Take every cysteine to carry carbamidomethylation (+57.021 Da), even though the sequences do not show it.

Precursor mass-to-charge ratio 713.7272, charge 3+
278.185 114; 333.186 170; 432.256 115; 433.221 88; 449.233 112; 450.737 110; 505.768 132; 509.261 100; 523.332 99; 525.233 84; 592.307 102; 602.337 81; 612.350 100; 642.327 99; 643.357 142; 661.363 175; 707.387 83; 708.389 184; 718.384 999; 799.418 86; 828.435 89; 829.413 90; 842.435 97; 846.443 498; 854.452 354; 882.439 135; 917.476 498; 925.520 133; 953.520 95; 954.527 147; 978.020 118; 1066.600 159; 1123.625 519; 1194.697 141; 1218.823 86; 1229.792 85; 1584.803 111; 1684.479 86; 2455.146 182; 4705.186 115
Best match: IANVAHTFVIGVAQGTQVTGR, very strong, 99%
PTMs: none
Elemental formula: C94H155N29O28
Calculated monoisotopic mass: 2138.1596 Da
Precursor error: +0.1 ppm
Explained intensity: 68%
Bonds covered: 13 of 20
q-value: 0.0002
Source protein: Proliferation-associated protein 2G4 (Pa2g4, P50580)
Residues: 118-138
Peptide ends: one end was not made by the enzyme
Matched peaks:
278.185 114 none; 333.186 170 y3; 432.256 115 y4; 433.221 88 none; 449.233 112 none; 450.737 110 y9-NH3++; 505.768 132 none; 509.261 100 none; 523.332 99 none; 525.233 84 none; 592.307 102 none; 602.337 81 none; 612.350 100 none; 642.327 99 none; 643.357 142 y13++; 661.363 175 y6; 707.387 83 b7; 708.389 184 y14-NH3++; 718.384 999 y7; 799.418 86 none; 828.435 89 y8-H2O; 829.413 90 y8-NH3; 842.435 97 none; 846.443 498 y8; 854.452 354 b8; 882.439 135 none; 917.476 498 y9; 925.520 133 a9; 953.520 95 b9; 954.527 147 b19++; 978.020 118 y19++; 1066.600 159 b10; 1123.625 519 b11; 1194.697 141 none; 1218.823 86 none; 1229.792 85 none; 1584.803 111 none; 1684.479 86 none; 2455.146 182 none; 4705.186 115 none

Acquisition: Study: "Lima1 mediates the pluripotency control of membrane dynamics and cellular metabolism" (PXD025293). Origin (species): Mus musculus. Conditions of this sample: treatment: proximity-dependent biotinylation of Lima1 interactors; extract: anti-biotin antibody enrichment of biotinylated peptides. Protein cleavage by trypsin. The mass spectrometer was timsTOF Pro. Fragment peaks have been charge-reduced to 1+ wherever their charge could be determined.